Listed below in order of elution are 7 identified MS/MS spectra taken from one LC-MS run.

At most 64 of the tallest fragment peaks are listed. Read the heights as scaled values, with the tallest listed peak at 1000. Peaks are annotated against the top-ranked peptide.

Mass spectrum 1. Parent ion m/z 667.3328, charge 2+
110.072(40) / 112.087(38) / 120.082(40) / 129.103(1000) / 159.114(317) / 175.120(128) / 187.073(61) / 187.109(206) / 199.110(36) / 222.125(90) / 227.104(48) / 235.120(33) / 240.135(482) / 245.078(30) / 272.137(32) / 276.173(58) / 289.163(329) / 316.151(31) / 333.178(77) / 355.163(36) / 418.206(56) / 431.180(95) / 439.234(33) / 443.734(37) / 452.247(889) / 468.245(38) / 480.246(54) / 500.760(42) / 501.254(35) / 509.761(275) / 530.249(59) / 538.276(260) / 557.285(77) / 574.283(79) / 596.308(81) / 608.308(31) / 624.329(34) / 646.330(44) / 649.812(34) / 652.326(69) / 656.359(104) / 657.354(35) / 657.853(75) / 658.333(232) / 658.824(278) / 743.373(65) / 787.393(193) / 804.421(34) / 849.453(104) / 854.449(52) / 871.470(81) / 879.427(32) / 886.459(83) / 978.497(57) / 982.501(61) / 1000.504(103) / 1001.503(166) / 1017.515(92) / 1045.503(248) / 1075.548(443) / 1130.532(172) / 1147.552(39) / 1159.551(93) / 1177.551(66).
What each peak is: 175.12: y1 +R, 289.16: y2 +N, 418.21: y3 +E, 804.42: y6 +MVR, 452.25: y7^2 +V, 509.76: y8^2 +D, 1147.55: y9 +E, 574.28: y9^2, 187.11: b2 +SV, 316.15: b3 +E, 431.18: b4 +D, 530.25: b5 +V, 1045.50: b9, 1159.55: b10 +N, 272.14: y2-NH3, 557.29: y4-NH3, 787.39: y6-NH3, 886.46: y7-NH3, 443.73: y7-NH3^2, 1000.50: y8-H2O, 500.76: y8-H2O^2, 1130.53: y9-NH3, 159.11: a2, 1017.52: a9, 658.33: precursor-H2O^2, 658.82: precursor-NH3^2, 245.08: int. ED, 112.09: immonium R-NH3
Best hit: SVEDVMVRENR, almost certain, 99%
Formula: C53H92N18O20S; Bond coverage: 7 of 10; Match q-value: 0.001; Order not fixed by the main ion series: S1-V2, M6-R8

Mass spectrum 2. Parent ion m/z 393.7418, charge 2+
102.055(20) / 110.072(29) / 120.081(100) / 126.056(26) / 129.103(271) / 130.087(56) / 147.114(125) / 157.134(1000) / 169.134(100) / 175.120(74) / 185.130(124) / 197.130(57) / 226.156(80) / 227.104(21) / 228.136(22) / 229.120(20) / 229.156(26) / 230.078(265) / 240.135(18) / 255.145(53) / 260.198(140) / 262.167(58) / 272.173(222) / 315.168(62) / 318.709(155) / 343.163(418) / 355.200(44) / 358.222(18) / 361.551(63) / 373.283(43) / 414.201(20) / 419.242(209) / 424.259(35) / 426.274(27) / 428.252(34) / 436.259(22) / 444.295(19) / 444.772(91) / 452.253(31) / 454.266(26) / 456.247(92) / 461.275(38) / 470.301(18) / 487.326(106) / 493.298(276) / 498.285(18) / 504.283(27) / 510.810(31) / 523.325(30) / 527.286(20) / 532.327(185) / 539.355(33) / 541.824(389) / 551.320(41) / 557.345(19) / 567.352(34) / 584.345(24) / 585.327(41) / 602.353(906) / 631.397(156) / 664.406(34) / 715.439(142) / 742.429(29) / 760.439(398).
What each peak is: 147.11: y1 +K, 260.20: y2 +I, 373.28: y3 +L, 487.33: y4 +N, 602.35: y5 +D, 715.44: y6 +I, 358.22: y6^2, 185.13: b2 +AI, 414.20: b4 +DN, 527.29: b5 +L, 129.10: y1-H2O, 130.09: y1-NH3, 470.30: y4-NH3, 584.35: y5-H2O, 585.33: y5-NH3, 157.13: a2, 343.16: int. IDN, 456.25: int. IDNL
Best hit: AIDNLIK, almost certain, 99%
Formula: C35H63N9O11; Bond coverage: 6 of 6; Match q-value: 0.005; Order not fixed by the main ion series: none

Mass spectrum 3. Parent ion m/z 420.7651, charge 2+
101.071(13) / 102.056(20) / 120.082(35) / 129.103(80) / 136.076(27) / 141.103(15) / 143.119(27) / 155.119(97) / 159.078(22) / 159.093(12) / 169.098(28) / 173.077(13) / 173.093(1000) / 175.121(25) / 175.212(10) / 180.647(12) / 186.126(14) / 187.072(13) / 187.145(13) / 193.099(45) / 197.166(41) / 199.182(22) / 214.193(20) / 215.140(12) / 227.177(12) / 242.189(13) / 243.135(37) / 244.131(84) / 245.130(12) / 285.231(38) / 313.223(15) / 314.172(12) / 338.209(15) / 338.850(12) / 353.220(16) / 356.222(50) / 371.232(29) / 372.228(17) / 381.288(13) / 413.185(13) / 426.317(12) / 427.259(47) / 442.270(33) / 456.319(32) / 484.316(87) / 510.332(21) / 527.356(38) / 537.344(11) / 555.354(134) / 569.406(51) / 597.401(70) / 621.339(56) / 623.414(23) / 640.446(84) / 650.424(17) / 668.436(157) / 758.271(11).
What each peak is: 173.09: y2 +PG, 244.13: y3 +A, 242.19: b2 +KI, 371.23: b3 +E, 484.32: b4 +I, 597.40: b5 +I, 668.44: b6 +A, 353.22: b3-H2O, 650.42: b6-H2O, 214.19: a2, 456.32: a4, 569.41: a5, 640.45: a6, 141.10: int. AP-CO, 169.10: int. AP, 199.18: int. II-CO, 215.14: int. IE-CO, 227.18: int. II, 243.14: int. IE, 338.21: int. IEI-H2O, 356.22: int. IEI, 427.26: int. EIIA, 102.06: immonium E
Best hit: KIEIIAPG, highly likely, 95%
Formula: C39H69N9O11; Bond coverage: 5 of 7; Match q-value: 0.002; Order not fixed by the main ion series: K1-I2, P7-G8

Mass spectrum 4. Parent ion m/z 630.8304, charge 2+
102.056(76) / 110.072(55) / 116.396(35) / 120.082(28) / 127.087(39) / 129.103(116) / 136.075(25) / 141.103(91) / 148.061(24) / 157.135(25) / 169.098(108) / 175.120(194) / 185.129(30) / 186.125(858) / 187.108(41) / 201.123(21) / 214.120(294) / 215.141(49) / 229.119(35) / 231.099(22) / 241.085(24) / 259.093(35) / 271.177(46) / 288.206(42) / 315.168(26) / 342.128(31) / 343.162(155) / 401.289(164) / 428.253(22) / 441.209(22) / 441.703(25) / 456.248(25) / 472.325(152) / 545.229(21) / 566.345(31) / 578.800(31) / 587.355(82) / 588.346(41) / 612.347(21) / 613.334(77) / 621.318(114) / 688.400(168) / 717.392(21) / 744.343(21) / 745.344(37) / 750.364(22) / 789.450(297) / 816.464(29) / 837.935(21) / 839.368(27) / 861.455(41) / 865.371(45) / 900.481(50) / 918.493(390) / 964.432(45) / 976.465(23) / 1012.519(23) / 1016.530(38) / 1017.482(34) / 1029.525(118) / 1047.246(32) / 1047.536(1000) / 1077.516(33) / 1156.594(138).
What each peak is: 175.12: y1 +R, 288.21: y2 +I, 401.29: y3 +L, 472.33: y4 +A, 587.36: y5 +D, 688.40: y6 +T, 789.45: y7 +T, 918.49: y8 +E, 1047.54: y9 +E, 214.12: b2 +NV, 343.16: b3 +E, 271.18: y2-NH3, 900.48: y8-H2O, 1029.53: y9-H2O, 186.13: a2, 315.17: a3, 157.14: int. AL-CO, 185.13: int. AL, 201.12: int. VE-CO, 229.12: int. VE, 231.10: int. ET, 241.09: int. EE-H2O, 259.09: int. EE, 102.06: immonium E
Best hit: NVEETTDALIR, almost certain, 99%
Formula: C52H89N15O21; Bond coverage: 9 of 10; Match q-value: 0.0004; Order not fixed by the main ion series: N1-V2

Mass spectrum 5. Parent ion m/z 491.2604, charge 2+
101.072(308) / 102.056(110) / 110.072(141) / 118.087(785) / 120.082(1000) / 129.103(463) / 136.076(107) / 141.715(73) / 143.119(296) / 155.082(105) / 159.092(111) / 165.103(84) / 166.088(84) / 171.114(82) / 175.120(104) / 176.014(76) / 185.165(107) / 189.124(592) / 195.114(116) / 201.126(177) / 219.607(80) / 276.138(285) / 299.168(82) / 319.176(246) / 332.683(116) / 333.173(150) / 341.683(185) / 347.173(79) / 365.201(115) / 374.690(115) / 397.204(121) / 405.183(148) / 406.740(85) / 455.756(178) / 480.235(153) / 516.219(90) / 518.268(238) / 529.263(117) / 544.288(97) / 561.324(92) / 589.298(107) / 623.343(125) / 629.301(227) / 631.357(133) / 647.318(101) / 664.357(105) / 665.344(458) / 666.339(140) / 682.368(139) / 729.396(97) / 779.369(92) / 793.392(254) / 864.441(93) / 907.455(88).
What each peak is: 118.09: y1 +V, 189.12: y2 +A, 276.14: b2 +M[Oxidation]K, 405.18: b3 +E, 518.27: b4 +L, 665.34: b5 +F, 333.17: b5^2, 793.39: b6 +Q, 397.20: b6^2, 864.44: b7 +A, 171.11: y2-H2O, 647.32: b5-H2O, 729.40: b6-CH4SO, 347.17: int. FQA, 101.07: immonium Q, 102.06: immonium E, 120.08: immonium F
Best hit: M[Oxidation]KELFQAV, almost certain, 99%
Formula: C44H72N10O13S; Bond coverage: 6 of 7; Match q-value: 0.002; Order not fixed by the main ion series: M1-K2

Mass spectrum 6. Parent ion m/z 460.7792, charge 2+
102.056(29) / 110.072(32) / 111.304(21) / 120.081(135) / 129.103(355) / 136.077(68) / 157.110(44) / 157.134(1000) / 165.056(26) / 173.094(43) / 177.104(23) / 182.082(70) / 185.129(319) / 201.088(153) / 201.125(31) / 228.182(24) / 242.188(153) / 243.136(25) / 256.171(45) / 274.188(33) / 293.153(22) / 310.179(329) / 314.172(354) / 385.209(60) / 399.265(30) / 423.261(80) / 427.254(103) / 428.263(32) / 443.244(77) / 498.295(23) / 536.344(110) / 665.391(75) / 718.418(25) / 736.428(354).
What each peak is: 182.08: y1 +Y, 310.18: y2 +K, 423.26: y3 +I, 536.34: y4 +I, 665.39: y5 +E, 736.43: y6 +A, 185.13: b2 +AI, 385.21: b4 +AE, 498.30: b5 +I, 293.15: y2-NH3, 718.42: y6-H2O, 157.13: a2, 173.09: int. AE-CO, 201.09: int. AE, 242.19: int. IK, 243.14: int. EI, 314.17: int. IAE, 427.25: int. IAEI, 102.06: immonium E, 136.08: immonium Y
Best hit: AIAEIIKY, almost certain, 99%
Formula: C44H73N9O12; Bond coverage: 6 of 7; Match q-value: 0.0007; Order not fixed by the main ion series: A1-I2

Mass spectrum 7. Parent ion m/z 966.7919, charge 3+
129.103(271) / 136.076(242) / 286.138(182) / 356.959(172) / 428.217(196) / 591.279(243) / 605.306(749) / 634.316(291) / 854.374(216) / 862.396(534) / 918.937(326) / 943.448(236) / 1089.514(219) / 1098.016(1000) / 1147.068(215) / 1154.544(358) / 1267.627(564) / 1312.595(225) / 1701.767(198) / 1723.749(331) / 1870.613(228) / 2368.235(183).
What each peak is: 605.31: y5, 943.45: y8 +SNH, 1267.63: y11 +PLN, 634.32: y11^2, 1723.75: y15, 862.40: y15^2, 918.94: y16^2 +L, 1098.02: y20^2, 1154.54: y21^2 +I, 428.22: b5, 591.28: b6 +Y, 1089.51: y20-NH3^2, 136.08: immonium Y
Best hit: AAVDAYIGATELPEDDPLNSNHPGEFR, highly likely, 90%
Formula: C126H188N34O45; Bond coverage: 8 of 26; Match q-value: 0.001; Order not fixed by the main ion series: A1-A5, G8-E11, P13-D16, P17-N19, S20-H22, P23-R27

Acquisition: The biological material was derived from Desulfofundulus sp. TPOSR. The sample: strain: TPOSR (DSM 110707); genome: GCF_011393055.1; material: cells; time: mid-exponential phase. Peptides were generated by digestion with trypsin. Fragmentation: HCD; instrument: Orbitrap Exploris 480.